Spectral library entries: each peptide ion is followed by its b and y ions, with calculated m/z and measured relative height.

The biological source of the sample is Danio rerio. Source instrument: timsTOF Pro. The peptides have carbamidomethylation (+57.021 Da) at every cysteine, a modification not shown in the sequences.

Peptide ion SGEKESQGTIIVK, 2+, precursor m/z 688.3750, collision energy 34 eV
630.419:1000 y(6)
531.241:926 b(5)
246.181:729 y(2)
904.401:642 b(9)
845.509:629 y(8)
974.552:519 y(9)
472.349:407 y(4)
746.332:370 b(7)
1229.637:346 b(12)
359.265:259 y(3)
1017.485:259 b(10)
402.198:247 b(4)
618.273:148 b(6)
573.397:136 y(5)
758.477:136 y(7)
1130.569:136 b(11)
1102.647:111 y(10)

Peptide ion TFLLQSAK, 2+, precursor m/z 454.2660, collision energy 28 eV
659.409:1000 y(6)
305.182:479 y(3)
433.241:427 y(4)
249.123:314 b(2)
546.325:303 y(5)
761.419:279 b(7)
806.477:248 y(7)
362.207:131 b(3)
218.150:114 y(2)
475.292:110 b(4)

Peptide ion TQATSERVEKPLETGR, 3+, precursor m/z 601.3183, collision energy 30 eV
336.687:1000 y(6)^2+
301.151:959 b(3)
672.367:752 y(6)
230.114:567 b(2)
657.362:557 y(11)^2+
751.402:557 y(13)^2+
462.231:526 y(4)
700.878:516 y(12)^2+
333.188:505 y(3)
614.320:454 b(11)^2+
850.950:443 y(15)^2+
565.794:423 b(10)^2+
592.841:402 y(10)^2+
618.273:392 b(6)
735.383:361 b(13)^2+
1130.580:361 b(10)
929.505:340 y(8)
400.735:258 y(7)^2+
575.315:258 y(5)
774.374:258 b(7)
501.746:227 b(9)^2+
1002.485:227 b(9)
800.462:206 y(7)
786.921:175 y(14)^2+
402.198:113 b(4)
1028.573:93 y(9)

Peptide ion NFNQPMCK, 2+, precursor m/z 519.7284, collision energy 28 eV
535.237:1000 y(4)
262.119:871 b(2)
777.338:767 y(6)
376.162:741 b(3)
307.143:580 y(2)
438.184:461 y(3)
663.295:290 y(5)
504.220:254 b(4)
732.313:181 b(6)
601.273:47 b(5)

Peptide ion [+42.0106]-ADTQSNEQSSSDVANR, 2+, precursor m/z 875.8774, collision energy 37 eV
574.294:1000 y(5)
330.130:553 b(3)
835.390:542 y(8)
289.162:532 y(2)
545.220:489 b(5)
459.267:479 y(4)
360.199:447 y(3)
1293.567:447 y(12)
963.449:436 y(9)
659.263:330 b(6)
458.188:277 b(4)
788.306:213 b(7)
1003.396:213 b(9)
661.326:202 y(6)
229.082:138 b(2)
916.364:106 b(8)
1092.492:106 y(10)
748.358:96 y(7)

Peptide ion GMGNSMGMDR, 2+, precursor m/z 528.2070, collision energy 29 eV
478.208:1000 y(4)
609.248:858 y(5)
696.280:351 y(6)
867.345:344 y(8)
360.134:289 b(4)
810.323:206 y(7)
447.166:203 b(5)
578.206:199 b(6)
421.186:158 y(3)
290.146:125 y(2)

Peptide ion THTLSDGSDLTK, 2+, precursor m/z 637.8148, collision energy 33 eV
935.468:1000 y(9)
453.246:973 b(4)
822.384:634 y(8)
1036.516:579 y(10)
340.162:414 b(3)
239.114:386 b(2)
914.385:338 b(9)
712.326:297 b(7)
620.325:290 y(6)
655.305:269 b(6)
735.352:248 y(7)
563.304:214 y(5)
361.245:166 y(3)
1027.469:166 b(10)
799.358:152 b(8)
1128.517:152 b(11)
476.271:131 y(4)
540.278:97 b(5)
248.160:69 y(2)

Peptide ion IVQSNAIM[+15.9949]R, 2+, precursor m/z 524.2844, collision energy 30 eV
506.276:1000 y(4)
835.409:782 y(7)
435.238:463 y(3)
428.250:435 b(4)
322.154:422 y(2)
707.350:354 y(6)
213.160:272 b(2)
620.318:238 y(5)
613.330:224 b(6)
934.477:156 y(8)
341.218:150 b(3)

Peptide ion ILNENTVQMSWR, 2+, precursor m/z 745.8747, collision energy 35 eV
341.218:1000 b(3)
806.398:980 y(6)
579.271:961 y(4)
784.420:882 b(7)
907.445:843 y(7)
448.230:824 y(3)
361.198:784 y(2)
1043.519:686 b(9)
1150.531:686 y(9)
1021.488:549 y(8)
584.304:529 b(5)
685.352:471 b(6)
470.261:216 b(4)
707.329:216 y(5)
912.479:196 b(8)
1264.574:177 y(10)

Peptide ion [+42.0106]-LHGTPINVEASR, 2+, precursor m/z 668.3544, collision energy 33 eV
333.188:1000 y(3)
1043.548:860 y(10)
661.367:719 b(6)
986.527:719 y(9)
462.231:456 y(4)
548.283:438 b(5)
885.479:404 y(8)
675.342:386 y(6)
451.230:351 b(4)
775.410:175 b(7)
1180.607:158 y(11)

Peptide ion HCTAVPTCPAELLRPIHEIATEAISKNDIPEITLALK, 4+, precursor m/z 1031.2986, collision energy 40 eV
569.250:1000 b(5)
444.318:960 y(4)
1153.634:895 y(21)^2+
1098.556:816 b(19)^2+
298.097:790 b(2)
331.234:566 y(3)
813.477:540 y(15)^2+
545.366:526 y(5)
612.760:500 b(11)^2+
908.964:474 b(16)^2+
470.182:460 b(4)
927.381:421 b(8)
884.545:395 y(8)
1134.075:382 b(20)^2+
1249.120:316 b(22)^2+
1226.699:250 y(11)
721.417:158 y(13)^2+
666.303:132 b(6)
997.629:118 y(9)
1619.821:118 b(29)^2+

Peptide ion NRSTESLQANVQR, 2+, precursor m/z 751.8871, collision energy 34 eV
788.390:1000 b(7)
715.385:607 y(6)
516.289:573 y(4)
675.306:438 b(6)
987.485:427 b(9)
303.178:360 y(2)
402.246:292 y(3)
916.448:270 b(8)
915.501:259 y(8)
588.274:236 b(5)
271.151:169 b(2)
587.326:135 y(5)
1044.543:124 y(9)

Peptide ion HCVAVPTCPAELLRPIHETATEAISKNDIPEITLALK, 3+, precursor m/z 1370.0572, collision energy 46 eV
567.271:1000 b(5)
1443.819:703 y(26)^2+
397.165:689 b(3)
884.545:648 y(8)
298.097:567 b(2)
658.450:541 y(6)
997.629:459 y(9)
907.974:419 b(16)^2+
1330.734:338 y(24)^2+
545.366:311 y(5)
1612.813:311 b(29)^2+
1334.173:284 b(24)^2+
1041.025:270 b(18)^2+
331.234:149 y(3)
1112.656:122 y(10)

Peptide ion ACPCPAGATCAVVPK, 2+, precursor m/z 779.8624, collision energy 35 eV
1327.650:1000 y(13)
232.075:747 b(2)
489.158:578 b(4)
657.248:566 b(6)
902.476:530 y(9)
343.234:518 y(3)
329.128:494 b(3)
673.370:470 y(6)
1070.566:229 y(11)
244.166:133 y(2)
774.418:120 y(7)
513.340:108 y(5)
714.270:108 b(7)
973.514:108 y(10)
1216.491:108 b(12)